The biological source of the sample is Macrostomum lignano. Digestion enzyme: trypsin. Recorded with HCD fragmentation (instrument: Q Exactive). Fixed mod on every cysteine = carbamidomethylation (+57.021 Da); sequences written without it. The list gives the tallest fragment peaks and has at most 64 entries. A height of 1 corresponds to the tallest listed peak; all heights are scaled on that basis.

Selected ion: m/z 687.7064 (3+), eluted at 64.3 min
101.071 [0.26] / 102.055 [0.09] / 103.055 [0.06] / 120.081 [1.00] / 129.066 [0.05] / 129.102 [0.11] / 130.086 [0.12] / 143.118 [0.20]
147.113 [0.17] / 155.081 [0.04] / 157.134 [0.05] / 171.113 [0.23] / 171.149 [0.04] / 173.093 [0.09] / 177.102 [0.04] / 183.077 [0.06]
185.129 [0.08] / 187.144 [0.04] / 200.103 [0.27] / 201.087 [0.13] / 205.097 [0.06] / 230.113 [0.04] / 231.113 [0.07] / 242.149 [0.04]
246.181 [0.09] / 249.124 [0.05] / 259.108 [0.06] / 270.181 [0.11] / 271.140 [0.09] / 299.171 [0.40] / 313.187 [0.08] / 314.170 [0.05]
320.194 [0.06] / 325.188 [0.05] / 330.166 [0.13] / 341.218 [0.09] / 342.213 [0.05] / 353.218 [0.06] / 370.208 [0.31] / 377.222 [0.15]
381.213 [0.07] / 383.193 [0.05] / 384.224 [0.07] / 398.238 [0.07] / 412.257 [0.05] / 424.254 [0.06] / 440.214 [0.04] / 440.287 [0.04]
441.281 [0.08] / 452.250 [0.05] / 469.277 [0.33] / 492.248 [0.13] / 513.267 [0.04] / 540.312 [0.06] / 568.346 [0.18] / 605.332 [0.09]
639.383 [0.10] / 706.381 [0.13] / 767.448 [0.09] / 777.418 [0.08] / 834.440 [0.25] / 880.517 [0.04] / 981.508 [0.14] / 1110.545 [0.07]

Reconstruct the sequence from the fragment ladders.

A precursor at m/z 687.7064 with charge 3+ means a neutral mass of 2060.097 Da.

Beginning at water plus a proton (19.018), read the y ions from the C-terminus:
y1 147.113: +128.095 = K
y2 246.181: +99.068 = V
y3 377.222: +131.041 = M
y4 492.248: +115.026 = D
y5 605.332: +113.084 = L/I
y6 706.381: +101.049 = T
y7 777.418: +71.037 = A
y8 834.440: +57.022 = G
y9 981.508: +147.068 = F
y10 1110.545: +129.037 = E
From the final y ion to the full peptide (MH+): 950.56 = an open gap

From the N-terminus, the b series, with one proton (1.007) as its origin:
b2 171.113: +170.106 = a gap that may be A + V, or G + L/I (this step gives no order)
b3 299.171: +128.058 = Q
b4 370.208: +71.037 = A
b5 469.277: +99.069 = V
b6 568.346: +99.069 = V
b7 639.383: +71.037 = A
b8 767.448: +128.065 = Q
b9 880.517: +113.069 = L/I

The complement of y 1110.545 lies 71.05 from b 880.517: A

From these steps alone: <170.106>QAVVAQLAEFGATLDMVK. L stands for leucine or isoleucine, which have the same mass.

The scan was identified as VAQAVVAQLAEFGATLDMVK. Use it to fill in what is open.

- VA: calculated 170.106, observed 170.106
Calculated mass 2060.098 Da; observed 2060.097 Da.

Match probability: 0.99
Peaks accounted for:
147.113  y1
246.181  y2
377.222  y3
492.248  y4
605.332  y5
706.381  y6
777.418  y7
834.440  y8
981.508  y9
1110.545  y10
171.113  b2
299.171  b3
370.208  b4
469.277  b5
568.346  b6
639.383  b7
767.448  b8
880.517  b9
129.102  y1-H2O
130.086  y1-NH3
452.250  b5-NH3
143.118  a2
342.213  a4
441.281  a5
129.066  int. GA
155.081  int. AT-H2O
157.134  int. LA-CO
173.093  int. AT
177.102  int. FG-CO
183.077  int. AE-H2O
185.129  int. LA
200.103  int. AQ
201.087  int. AE
205.097  int. FG
230.113  int. GAT
242.149  int. QL
270.181  int. AVV
271.140  int. AQA
313.187  int. AQL
314.170  int. LAE
330.166  int. TLD
341.218  int. AVVA
384.224  int. AQLA
398.238  int. QAVV
412.257  int. VAQL
101.071  Imm-Q
102.055  Imm-E
120.081  Imm-F